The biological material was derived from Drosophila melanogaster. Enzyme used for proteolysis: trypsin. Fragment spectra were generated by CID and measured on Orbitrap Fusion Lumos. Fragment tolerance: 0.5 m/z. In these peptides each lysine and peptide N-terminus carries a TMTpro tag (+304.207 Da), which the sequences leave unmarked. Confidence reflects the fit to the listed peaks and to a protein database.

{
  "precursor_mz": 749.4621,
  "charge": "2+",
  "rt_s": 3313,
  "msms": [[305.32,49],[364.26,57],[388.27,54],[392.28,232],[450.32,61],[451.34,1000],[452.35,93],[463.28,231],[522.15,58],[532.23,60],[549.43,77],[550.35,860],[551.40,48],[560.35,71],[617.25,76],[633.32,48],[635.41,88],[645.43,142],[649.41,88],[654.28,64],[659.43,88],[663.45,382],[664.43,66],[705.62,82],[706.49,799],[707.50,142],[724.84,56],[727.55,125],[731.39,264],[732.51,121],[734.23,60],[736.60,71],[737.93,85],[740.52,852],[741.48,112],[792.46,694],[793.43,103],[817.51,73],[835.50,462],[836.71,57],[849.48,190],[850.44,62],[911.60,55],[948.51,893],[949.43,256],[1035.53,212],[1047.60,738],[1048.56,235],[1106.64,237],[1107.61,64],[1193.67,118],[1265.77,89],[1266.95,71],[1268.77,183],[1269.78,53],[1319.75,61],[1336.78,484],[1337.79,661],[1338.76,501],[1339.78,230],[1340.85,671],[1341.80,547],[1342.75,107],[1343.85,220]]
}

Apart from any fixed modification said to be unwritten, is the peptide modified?
No, none to report.

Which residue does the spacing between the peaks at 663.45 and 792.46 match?
The separation is 129.01, consistent with glutamate (E) at residue mass 129.04.

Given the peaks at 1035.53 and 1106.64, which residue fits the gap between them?
The gap amounts to 71.11; the matching residue is alanine (A) at residue mass 71.04.

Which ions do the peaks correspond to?
364.26 a1+
392.28 b1+
451.34 y1+
452.35 y1+ iso1
463.28 b2+
532.23 b3-H2O+
550.35 y2+ or b3+
635.41 a4+
645.43 b4-H2O+
649.41 y3+
663.45 b4+
664.43 b4+ iso1
706.49 y4+
707.50 y4+ iso1
740.52 p-H2O++
792.46 b5+
793.43 b5+ iso1
817.51 y5-H2O+
835.50 y5+
849.48 b6+
850.44 b6+ iso1
948.51 y6+ or b7+
1035.53 y7+
1047.60 b8+
1048.56 b8+ iso1
1106.64 y8+
1107.61 y8+ iso1

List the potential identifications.
SASIEGVVK
Conf.: firm, 99%

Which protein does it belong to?
Ribosomal L1 domain-containing protein CG13096 (CG13096, Q9VLK2), residues 15 to 23.

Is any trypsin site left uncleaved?
No site was missed.

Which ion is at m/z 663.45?
m/z 663.45 corresponds to b4+, i.e. the first 4 residues (SASI), charge 1+.

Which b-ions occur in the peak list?
b1, b2, b4, b5, b6 and b8.